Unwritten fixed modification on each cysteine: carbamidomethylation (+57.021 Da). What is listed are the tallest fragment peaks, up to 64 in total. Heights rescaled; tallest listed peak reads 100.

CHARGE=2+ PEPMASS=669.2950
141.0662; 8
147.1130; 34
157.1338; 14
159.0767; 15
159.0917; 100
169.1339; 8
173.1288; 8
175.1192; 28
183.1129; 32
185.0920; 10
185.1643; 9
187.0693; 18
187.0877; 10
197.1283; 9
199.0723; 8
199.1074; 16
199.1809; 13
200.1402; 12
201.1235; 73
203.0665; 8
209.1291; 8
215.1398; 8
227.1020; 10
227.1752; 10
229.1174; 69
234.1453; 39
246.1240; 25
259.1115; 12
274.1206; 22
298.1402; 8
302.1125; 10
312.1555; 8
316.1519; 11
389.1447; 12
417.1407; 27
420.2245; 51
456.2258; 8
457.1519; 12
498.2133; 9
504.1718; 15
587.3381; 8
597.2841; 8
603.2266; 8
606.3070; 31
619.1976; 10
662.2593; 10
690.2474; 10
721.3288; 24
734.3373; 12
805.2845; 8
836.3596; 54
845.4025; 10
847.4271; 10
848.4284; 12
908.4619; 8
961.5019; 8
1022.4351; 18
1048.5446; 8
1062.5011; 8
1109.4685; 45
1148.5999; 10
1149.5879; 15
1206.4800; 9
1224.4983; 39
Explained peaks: 147.1130 y(1) +K; 234.1453 y(2) +S; 420.2245 y(3) +W; 606.3070 y(4) +W; 721.3288 y(5) +D; 836.3596 y(6) +D; 1022.4351 y(7) +W; 1109.4685 y(8) +S; 1224.4983 y(9) +D; 229.1174 b(2) +ID; 316.1519 b(3) +S; 1206.4800 y(9)-H2O; 298.1402 b(3)-H2O; 201.1235 a(2); 203.0665 internal DS; 246.1240 internal SW-CO; 274.1206 internal SW; 302.1125 internal WD; 389.1447 internal DSW; 417.1407 internal WDD; 504.1718 internal DSWD; 159.0917 immonium W
Peptide call: IDSWDDWWSK (confidence 99%)
Modifications: none | Calculated monoisotopic mass: 1336.5724 Da | Precursor mass error: +2.3 ppm | Intensity explained: 61% | Bond coverage: 9 of 9 | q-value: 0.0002 | Measured neutral mass: 1336.575 Da | Order not fixed by the main ion series: none

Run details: The sample was taken from Bombyx mori. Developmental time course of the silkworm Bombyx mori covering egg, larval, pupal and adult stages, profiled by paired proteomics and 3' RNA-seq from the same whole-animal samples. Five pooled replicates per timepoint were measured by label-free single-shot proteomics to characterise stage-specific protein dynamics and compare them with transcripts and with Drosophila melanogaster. Conditions of this sample: material: whole animal; time: egg, freshly laid (white); stage: egg. The proteins underwent trypsin digestion. The spectra come from Orbitrap Exploris 480, and fragmentation was by HCD.